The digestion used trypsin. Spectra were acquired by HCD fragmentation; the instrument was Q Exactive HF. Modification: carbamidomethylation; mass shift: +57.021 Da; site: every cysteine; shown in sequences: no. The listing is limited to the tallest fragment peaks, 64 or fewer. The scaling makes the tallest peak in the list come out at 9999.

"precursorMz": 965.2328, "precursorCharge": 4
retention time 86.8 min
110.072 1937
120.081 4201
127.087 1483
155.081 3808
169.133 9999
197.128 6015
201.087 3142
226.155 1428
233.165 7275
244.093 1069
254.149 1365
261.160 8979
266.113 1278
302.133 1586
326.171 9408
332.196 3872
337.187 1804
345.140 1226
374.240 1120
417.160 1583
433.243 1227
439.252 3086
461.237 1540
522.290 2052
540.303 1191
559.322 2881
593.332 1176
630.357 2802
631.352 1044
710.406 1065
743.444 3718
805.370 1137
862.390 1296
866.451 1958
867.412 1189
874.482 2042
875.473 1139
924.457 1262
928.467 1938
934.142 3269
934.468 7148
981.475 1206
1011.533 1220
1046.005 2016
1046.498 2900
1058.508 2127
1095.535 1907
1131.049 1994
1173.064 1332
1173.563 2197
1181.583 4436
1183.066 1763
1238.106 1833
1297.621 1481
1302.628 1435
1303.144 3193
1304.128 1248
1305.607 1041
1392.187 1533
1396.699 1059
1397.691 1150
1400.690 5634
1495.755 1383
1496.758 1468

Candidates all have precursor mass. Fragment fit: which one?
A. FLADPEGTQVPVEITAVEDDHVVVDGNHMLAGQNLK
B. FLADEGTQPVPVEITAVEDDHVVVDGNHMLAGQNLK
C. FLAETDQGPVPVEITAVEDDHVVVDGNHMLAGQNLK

Option C. A count of matched b and y ions gives 23 for A, 24 for B and 26 for C.

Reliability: 0.99
Ions assigned:
110.072 imm. H
120.081 imm. F
127.087 internal GP-CO
155.081 internal GP
169.133 internal PV-CO
197.128 internal PV
201.087 internal AE
233.165 a2
244.093 internal DQ
254.149 internal GPV
261.160 b2
302.133 internal AET
326.171 internal PVE
332.196 b3
345.140 internal TDQ
374.240 y3
417.160 internal AETD
433.243 a4
439.252 internal PVEI
461.237 b4
522.290 internal PVPVE
540.303 internal PVEIT
559.322 y5
630.357 y6
743.444 y7
805.370 b7
862.390 b8
866.451 y16^2
874.482 y8
928.467 y35^4
934.142 y26^3
934.468 y26^3 iso1
981.475 y18^2
1011.533 y9
1046.005 y19^2
1058.508 b10
1095.535 y20^2
1131.049 y21^2
1173.064 b22-H2O^2
1173.563 b22-NH3^2
1181.583 y22^2
1238.106 y23^2
1297.621 y12
1302.628 y24^2
1392.187 y26-NH3^2
1396.699 y13
1397.691 y13 iso1
1400.690 y26^2
1495.755 y14
1496.758 b14